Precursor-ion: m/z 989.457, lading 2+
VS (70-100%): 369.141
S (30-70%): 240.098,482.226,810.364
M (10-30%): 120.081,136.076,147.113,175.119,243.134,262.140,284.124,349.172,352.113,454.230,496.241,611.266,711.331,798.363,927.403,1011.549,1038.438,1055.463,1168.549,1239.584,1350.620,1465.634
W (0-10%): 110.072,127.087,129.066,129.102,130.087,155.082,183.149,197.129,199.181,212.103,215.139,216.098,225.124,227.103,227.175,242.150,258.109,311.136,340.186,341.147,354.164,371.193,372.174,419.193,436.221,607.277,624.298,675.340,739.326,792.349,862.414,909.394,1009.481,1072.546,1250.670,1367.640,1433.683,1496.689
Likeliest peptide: [Gln->pyro-Glu]-QQELEQALQESSQFSDK
Confidence: 0.99
Close rivals: n/a
PTMs: cyclisation to pyroglutamate on the N-terminus | Molecular formula: C83H128N22O34 | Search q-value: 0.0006 | Order taken from the database: Q1-Q2
Peak labels: imm(F) (120.08); y1-18 (129.10); y1-17 (130.09); y1 (147.11); a2 (212.10); EL-28 internal (215.14); SQ internal (216.10); EL-18 internal (225.12); b2 (240.10); LQ internal (242.15); EL internal (243.13); QE internal (258.11); y2 (262.14); a3 (341.15); y3 (349.17); b3-17 (352.11); ELE-18 internal (354.16); b3 (369.14); QEL internal (371.19); ELE internal (372.17); a4 (454.23); b4 (482.23); y4 (496.24); y5-17 (607.28); b5 (611.27); y5 (624.30); y6 (711.33); b6 (739.33); b7-18 (792.35); y7 (798.36); b7 (810.36); y8-18 (909.39); y8 (927.40); y9-17 (1038.44); y9 (1055.46); y10 (1168.55); y11 (1239.58); y12-17 (1350.62); y12 (1367.64); b13-17 (1465.63); y13 (1496.69)

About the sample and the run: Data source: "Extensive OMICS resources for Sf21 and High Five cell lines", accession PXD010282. Organisms in this study: Spodoptera frugiperda and Trichoplusia ni. Conditions of this sample: strain: Sf21; material: cells; extract: tryptic peptides, high pH reversed-phase prefractionated; method: MaxQuant Andromeda peak list, HCD FTMS. The proteins underwent trypsin digestion. Processing: isotope clusters collapsed and converted to charge 1; other peaks left as measured.